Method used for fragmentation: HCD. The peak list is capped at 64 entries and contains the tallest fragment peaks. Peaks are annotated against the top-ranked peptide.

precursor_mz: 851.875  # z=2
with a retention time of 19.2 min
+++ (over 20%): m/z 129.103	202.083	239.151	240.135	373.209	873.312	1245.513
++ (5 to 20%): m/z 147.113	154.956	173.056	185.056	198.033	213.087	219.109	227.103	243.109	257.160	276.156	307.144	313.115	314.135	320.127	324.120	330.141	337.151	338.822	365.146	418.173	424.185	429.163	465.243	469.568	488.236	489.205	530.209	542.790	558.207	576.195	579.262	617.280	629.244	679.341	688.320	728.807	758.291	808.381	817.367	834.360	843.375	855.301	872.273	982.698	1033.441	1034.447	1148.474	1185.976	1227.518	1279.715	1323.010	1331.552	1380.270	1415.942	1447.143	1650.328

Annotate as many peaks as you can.
- y_1-H2O, 129.103
- y_1, 147.113
- b_2-NH3, 185.056
- b_2, 202.083
- y_2, 276.156
- b_3-NH3, 313.115
- PDT internal, 314.135
- b_3, 330.141
- y_3, 373.209
- PDTD internal, 429.163
- y_4, 488.236
- PDTDE internal, 558.207
- y_5, 617.280
- PDTDEA internal, 629.244
- y_6, 688.320
- y_7, 817.367
- y_9, 1033.441
- y_9 13C, 1034.447
- y_10, 1148.474
- y_11-H2O, 1227.518
- y_11, 1245.513

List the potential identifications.
SNQKPDTDEAEDPEK - 99%

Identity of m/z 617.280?
mz=617.280; ion=y_5; description=the last 5 residues (EDPEK), charge 1+